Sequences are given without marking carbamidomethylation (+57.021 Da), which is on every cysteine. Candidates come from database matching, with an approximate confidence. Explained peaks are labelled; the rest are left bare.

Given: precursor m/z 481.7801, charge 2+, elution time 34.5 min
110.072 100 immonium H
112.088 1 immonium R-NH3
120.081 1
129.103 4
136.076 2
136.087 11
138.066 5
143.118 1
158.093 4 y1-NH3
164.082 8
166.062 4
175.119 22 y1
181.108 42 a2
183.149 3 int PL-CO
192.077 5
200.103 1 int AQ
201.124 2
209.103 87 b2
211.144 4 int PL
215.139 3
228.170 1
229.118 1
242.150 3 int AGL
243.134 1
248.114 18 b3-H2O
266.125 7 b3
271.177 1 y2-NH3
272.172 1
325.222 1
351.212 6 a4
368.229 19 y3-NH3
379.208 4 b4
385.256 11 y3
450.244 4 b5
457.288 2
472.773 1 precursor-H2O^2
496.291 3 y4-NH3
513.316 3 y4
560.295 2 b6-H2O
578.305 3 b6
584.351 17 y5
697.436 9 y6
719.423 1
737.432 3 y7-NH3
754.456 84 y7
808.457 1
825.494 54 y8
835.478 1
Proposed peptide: HAGLAQPLR
How sure: 99%
Next best: none found
Molecular formula: C42H71N15O11
Theoretical neutral mass: 961.5457 Da
Intensity explained: 90%
Cleavages seen: 7 of 8
Species: Homo sapiens
Order taken from the database: P7-L8

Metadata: This one is from Homo sapiens. Precursors were fragmented using HCD.